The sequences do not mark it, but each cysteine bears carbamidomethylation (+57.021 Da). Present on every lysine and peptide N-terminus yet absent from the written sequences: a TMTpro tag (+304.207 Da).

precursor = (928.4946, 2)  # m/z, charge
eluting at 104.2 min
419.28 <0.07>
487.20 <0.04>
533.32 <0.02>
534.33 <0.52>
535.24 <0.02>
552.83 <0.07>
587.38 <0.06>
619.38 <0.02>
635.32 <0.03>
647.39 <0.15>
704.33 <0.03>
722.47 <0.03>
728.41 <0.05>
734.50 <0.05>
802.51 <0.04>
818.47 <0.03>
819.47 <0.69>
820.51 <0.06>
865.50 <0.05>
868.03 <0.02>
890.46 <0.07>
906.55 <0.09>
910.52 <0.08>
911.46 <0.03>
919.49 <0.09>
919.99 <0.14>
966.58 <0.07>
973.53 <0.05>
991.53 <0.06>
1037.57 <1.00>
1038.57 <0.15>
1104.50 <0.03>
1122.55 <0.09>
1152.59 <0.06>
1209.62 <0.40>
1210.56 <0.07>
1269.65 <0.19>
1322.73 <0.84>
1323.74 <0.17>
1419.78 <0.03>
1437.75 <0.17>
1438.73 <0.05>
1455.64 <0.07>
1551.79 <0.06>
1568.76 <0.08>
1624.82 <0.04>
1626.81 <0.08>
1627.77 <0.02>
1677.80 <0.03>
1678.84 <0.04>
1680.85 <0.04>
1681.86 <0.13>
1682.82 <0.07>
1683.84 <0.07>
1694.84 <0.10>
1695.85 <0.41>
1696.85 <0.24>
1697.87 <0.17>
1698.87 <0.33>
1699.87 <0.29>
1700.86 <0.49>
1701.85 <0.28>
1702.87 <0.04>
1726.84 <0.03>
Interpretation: NDIGDATMFWLLR, 0.90
Elemental formula: C78[13C]7H131N19[15N]2O23S | Theoretical neutral mass: 1854.9623 Da | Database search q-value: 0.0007 | From protein: phosphoserine phosphatase (KY5_1405c, A0A291Q4J3) | Protein positions: 89-101 | Species: Streptomyces formicae | Neutral mass: 1854.975 Da | Order not shown by the fragments: none
Ion assignments: 587.38 y4 | 734.50 y5 | 865.50 y6 | 966.58 y7 | 1037.57 y8 | 1152.59 y9 | 1209.62 y10 | 1322.73 y11 | 1437.75 y12 | 419.28 b1 | 534.33 b2 | 647.39 b3 | 704.33 b4 | 819.47 b5 | 890.46 b6 | 991.53 b7 | 1122.55 b8 | 1269.65 b9 | 1455.64 b10 | 1568.76 b11 | 1681.86 b12 | 1419.78 y12-H2O | 802.51 b5-NH3 | 973.53 b7-H2O | 1104.50 b8-H2O | 1551.79 b11-NH3 | 619.38 a3 | 919.49 parent-H2O(2+) | 535.24 b2 isotope | 820.51 b5 isotope | 1038.57 y8 isotope | 1210.56 y10 isotope | 1323.74 y11 isotope | 1682.82 b12 isotope

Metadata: Origin (species): Streptomyces formicae. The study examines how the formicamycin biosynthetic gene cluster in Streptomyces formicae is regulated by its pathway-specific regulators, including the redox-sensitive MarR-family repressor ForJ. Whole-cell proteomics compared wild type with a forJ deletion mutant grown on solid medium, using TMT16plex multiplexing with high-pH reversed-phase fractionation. Conditions of this sample: material: whole-cell biomass; medium: SFM agar; time: 5 days growth. Digestion: trypsin. Spectra from Orbitrap Eclipse, fragmentation method CID. Low-resolution MS/MS; allow 0.5 m/z on fragment masses.